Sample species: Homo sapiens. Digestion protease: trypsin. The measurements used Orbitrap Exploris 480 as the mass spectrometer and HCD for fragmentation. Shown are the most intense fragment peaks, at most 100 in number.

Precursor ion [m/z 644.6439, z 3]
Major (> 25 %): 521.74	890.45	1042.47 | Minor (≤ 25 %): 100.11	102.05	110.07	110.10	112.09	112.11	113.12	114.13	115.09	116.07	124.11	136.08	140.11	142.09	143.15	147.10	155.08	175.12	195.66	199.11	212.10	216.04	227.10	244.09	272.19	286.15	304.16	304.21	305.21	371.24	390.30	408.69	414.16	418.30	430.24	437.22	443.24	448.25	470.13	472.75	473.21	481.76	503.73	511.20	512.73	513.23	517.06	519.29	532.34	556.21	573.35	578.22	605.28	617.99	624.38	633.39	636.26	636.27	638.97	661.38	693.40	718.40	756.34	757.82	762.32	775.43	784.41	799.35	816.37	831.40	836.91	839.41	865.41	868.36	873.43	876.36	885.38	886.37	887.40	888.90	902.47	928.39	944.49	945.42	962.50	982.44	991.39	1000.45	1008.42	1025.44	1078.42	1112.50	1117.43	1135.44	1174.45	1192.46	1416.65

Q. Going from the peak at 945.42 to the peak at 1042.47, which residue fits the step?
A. The difference is 97.05, which corresponds to proline (P), residue mass 97.05.

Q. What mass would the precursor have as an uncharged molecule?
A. Using (m/z − 1.00728) × 3, the mass is 1930.910 Da.

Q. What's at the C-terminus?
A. R, that is, arginine.

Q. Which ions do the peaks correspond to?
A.
- Imm-E, 102.05
- Imm-R-NH3, 112.09
- Imm-Y, 136.08
- y1, 175.12
- internal PE-CO, 199.11
- Imm-Y(ph), 216.04
- internal PE, 227.10
- internal NE, 244.09
- y2-H2O, 286.15
- y2, 304.16
- intact tag, 305.21
- a1, 390.30
- y5 2+, 408.69
- b1, 418.30
- y3-NH3, 443.24
- internal PEY[Phospho], 470.13
- y6 2+, 473.21
- y7-H2O 2+, 512.73
- y7-NH3 2+, 513.23
- y7 2+, 521.74
- b2, 532.34
- y4, 573.35
- a3, 633.39
- y9 2+, 636.27
- prec-NH3 3+, 638.97
- b3, 661.38
- y11 2+, 757.82
- b4, 775.43
- y5-NH3, 799.35
- y5, 816.37
- internal PEY[Phospho]IRE, 868.36
- b5-NH3, 873.43
- b5, 890.45
- y6-NH3, 928.39
- y6, 945.42
- y7-NH3, 1025.44
- y7, 1042.47

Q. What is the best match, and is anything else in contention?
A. [TMTpro]-INENDPEY[Phospho]IRER (confidence 0.99)